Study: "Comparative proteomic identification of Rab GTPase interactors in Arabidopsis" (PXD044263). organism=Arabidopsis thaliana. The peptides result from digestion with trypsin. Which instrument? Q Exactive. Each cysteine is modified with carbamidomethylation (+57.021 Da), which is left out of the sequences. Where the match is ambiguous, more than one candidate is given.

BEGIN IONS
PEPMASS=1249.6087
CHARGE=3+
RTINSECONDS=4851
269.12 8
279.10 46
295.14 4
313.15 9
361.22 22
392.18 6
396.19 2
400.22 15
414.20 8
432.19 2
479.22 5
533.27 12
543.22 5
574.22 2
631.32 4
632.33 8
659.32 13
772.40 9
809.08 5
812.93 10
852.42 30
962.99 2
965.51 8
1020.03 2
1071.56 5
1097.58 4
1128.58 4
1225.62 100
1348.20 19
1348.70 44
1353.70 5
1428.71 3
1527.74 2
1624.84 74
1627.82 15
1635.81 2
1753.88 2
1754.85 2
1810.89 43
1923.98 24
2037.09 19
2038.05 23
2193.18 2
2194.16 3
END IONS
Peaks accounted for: 361.22 is y3 +VSR | 533.27 is y5 +GD | 632.33 is y6 +V | 852.42 is y8 +GY | 965.51 is y9 +L | 1128.58 is y10 +Y | 1225.62 is y11 +P | 1353.70 is y12 +K | 1624.84 is y15 +PSS | 812.93 is y15^2+ | 1753.88 is y16 +E | 1810.89 is y17 +G | 1923.98 is y18 +L | 2037.09 is y19 +I | 2193.18 is y21 +GV | 1348.20 is y26^2+ | 279.10 is b2 +DY | 392.18 is b3 +I | 479.22 is b4 +S | 659.32 is b6-H2O | 269.12 is int. PGN | 295.14 is int. PTN-H2O | 313.15 is int. PTN | 400.22 is int. PSSK | 414.20 is int. PTNT | 432.19 is int. PGNY | 1348.70 is y26^2+ M+1
Proposed peptide: DYISPTNTCPGNYAGVILGEPSSKPYLGYVGDVSR (very strong)
Chemical formula: C166H252N42O55S; Error: +2.9 ppm; Explained intensity: 86%; Bonds covered: 18 of 34; Observed mass: 3745.804 Da; Residues whose order the peaks leave open: D1-Y2, P5-C9, P10-A14, G15-V16, P21-S23, G28-Y29, G31-D32, V33-R35